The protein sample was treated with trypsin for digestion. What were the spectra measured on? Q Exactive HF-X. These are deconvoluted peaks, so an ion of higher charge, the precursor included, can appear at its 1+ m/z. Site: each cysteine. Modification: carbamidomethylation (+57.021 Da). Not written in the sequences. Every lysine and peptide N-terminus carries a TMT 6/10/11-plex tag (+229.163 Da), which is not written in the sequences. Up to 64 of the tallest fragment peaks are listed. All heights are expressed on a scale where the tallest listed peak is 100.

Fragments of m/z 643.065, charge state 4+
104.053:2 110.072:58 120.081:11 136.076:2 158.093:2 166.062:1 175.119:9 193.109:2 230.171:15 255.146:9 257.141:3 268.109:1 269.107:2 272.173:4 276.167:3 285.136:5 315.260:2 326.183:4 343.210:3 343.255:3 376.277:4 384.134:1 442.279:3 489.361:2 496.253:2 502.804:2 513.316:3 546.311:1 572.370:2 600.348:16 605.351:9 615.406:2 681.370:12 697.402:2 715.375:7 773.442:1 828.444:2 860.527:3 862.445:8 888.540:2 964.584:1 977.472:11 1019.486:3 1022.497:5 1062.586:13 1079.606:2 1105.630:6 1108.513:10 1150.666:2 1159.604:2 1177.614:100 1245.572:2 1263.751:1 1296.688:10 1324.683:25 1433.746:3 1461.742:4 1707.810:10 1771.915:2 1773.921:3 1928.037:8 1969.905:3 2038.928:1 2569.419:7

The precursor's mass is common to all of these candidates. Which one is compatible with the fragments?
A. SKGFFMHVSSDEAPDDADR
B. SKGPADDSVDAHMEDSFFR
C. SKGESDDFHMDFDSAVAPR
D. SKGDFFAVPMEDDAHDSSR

Option C. b and y ions with a match: 2 for A, 1 for B, 18 for C and 1 for D.

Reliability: 0.99
Interpreted peaks: 1177.614 -> b7; 110.072 -> immonium H; 1324.683 -> b8; 600.348 -> y6; 230.171 -> tag ion; 1062.586 -> b6; 977.472 -> y9; 120.081 -> immonium F; 1707.810 -> b11; 1296.688 -> a8; 1108.513 -> y10; 255.146 -> y2-NH3; 175.119 -> y1; 862.445 -> y8; 715.375 -> y7; 285.136 -> int(FH); 1461.742 -> b9; 272.173 -> y2; 326.183 -> y3-NH3; 860.527 -> b4; 1969.905 -> b13; 343.210 -> y3; 1433.746 -> a9; 513.316 -> y5; 442.279 -> y4; 257.141 -> int(FH-CO); 104.053 -> immonium M; 158.093 -> y1-NH3; 1159.604 -> b7-H2O; 1245.572 -> y11; 269.107 -> int(HM); 384.134 -> int(HMD); 2038.928 -> b14-H2O